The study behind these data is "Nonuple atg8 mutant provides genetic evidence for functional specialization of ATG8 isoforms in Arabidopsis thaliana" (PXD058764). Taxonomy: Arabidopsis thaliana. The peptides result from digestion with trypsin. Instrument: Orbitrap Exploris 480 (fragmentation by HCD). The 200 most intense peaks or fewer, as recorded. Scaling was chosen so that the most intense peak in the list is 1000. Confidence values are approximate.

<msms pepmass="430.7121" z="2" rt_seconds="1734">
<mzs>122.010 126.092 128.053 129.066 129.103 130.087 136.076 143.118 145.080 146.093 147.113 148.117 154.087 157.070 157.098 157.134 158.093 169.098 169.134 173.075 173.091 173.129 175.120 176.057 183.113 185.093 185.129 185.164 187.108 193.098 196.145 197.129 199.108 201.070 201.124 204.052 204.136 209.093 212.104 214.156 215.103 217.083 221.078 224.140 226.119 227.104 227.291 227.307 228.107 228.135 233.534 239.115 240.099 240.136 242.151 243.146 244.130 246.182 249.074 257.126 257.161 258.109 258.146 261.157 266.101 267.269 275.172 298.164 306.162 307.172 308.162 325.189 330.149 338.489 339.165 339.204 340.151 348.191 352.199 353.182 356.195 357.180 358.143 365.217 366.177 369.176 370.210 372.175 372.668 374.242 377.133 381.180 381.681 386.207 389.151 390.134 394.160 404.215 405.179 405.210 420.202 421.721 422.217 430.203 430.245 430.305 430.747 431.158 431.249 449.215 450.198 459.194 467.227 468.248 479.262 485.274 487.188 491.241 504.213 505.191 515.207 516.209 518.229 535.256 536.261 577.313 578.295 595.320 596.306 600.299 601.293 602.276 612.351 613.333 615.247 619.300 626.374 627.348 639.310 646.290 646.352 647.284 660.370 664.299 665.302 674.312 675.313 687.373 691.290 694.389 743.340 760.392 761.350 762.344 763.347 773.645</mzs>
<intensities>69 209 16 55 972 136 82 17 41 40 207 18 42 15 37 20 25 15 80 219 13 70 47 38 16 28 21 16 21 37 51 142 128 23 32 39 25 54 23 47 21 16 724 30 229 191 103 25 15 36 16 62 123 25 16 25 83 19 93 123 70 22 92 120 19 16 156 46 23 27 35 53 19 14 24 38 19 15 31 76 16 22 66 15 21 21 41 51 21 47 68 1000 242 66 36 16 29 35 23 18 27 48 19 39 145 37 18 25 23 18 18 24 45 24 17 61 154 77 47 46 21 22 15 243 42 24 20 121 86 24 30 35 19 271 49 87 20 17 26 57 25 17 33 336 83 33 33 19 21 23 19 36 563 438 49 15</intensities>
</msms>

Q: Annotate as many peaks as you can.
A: y1-H2O at 129.10 | y1-NH3 at 130.09 | y1 at 147.11 | y1 isotope at 148.12 | a2 at 169.13 | b2 at 197.13 | y2-H2O at 257.16 | y2-NH3 at 258.15 | y2 at 275.17 | b3-H2O at 308.16 | internal-PEM at 358.14 | y6-H2O++ at 372.18 | y6-NH3++ at 372.67 | y6++ at 381.18 | y6++ isotope at 381.68 | y3-H2O at 386.21 | internal-MEQ at 389.15 | internal-EME at 390.13 | y3 at 404.22 | internal-PEME at 487.19 | y4-NH3 at 518.23 | y4 at 535.26 | y4 isotope at 536.26 | internal-PEMEQ at 615.25 | y5-H2O at 646.29 | y5 at 664.30 | y5 isotope at 665.30 | y6-H2O at 743.34 | y6 at 761.35

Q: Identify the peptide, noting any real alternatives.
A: {"VPEMEQK": 0.99}

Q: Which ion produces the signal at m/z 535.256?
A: The ion y4 gives the peak at m/z 535.256; it corresponds to the last 4 residues (MEQK), charge 1+.